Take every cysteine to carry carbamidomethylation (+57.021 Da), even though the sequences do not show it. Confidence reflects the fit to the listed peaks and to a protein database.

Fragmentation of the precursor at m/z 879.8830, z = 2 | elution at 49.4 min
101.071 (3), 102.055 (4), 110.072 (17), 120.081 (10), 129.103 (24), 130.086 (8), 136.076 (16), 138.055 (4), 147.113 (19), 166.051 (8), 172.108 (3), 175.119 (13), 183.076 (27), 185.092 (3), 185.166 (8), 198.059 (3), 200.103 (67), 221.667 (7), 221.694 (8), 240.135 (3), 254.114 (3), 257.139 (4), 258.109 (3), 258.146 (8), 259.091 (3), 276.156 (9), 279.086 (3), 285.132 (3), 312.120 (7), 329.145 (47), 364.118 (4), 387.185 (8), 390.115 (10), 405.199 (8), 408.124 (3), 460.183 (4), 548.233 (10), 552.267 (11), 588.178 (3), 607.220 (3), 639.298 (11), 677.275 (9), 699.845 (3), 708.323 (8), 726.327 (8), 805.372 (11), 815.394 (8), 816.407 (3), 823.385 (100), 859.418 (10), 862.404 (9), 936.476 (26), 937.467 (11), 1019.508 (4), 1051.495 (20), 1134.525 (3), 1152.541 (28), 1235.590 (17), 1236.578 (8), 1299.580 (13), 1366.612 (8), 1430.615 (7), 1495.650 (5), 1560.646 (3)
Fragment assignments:
- 147.113: y1 +K
- 276.156: y2 +E
- 405.199: y3 +E
- 552.267: y4 +F
- 639.298: y5 +S
- 726.327: y6 +S
- 823.385: y7 +P
- 936.476: y8 +L
- 1051.495: y9 +D
- 1152.541: y10 +T
- 1299.580: y11 +M(+15.99)
- 1430.615: y12 +M
- 200.103: b2 +AQ
- 329.145: b3 +E
- 460.183: b4 +M
- 607.220: b5 +M(+15.99)
- 129.103: y1-H2O
- 130.086: y1-NH3
- 258.146: y2-H2O
- 387.185: y3-H2O
- 708.323: y6-H2O
- 805.372: y7-H2O
- 1134.525: y10-H2O
- 1366.612: y12-CH4SO
- 183.076: b2-NH3
- 312.120: b3-NH3
- 172.108: a2
- 185.092: internal-PS
- 258.109: internal-QE
- 259.091: internal-EE
- 279.086: internal-MM(+15.99)
- 364.118: internal-M(+15.99)TD
- 390.115: internal-EMM(+15.99)-H2O
- 408.124: internal-EMM(+15.99)
- 548.233: internal-PSSFE
- 677.275: internal-PSSFEE
- 101.071: Q immonium
- 102.055: E immonium
- 120.081: F immonium
Possible peptides: {"AQEMM(+15.99)TDLPSSFEEK": 0.99}
Precursor error: +1.5 ppm; Taxon: Homo sapiens

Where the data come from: In terms of species, the sample is from Homo sapiens. Experimental condition: material: liver tissue; method: LC-MS/MS, Q Exactive HF. MS2 fragmentation method: HCD.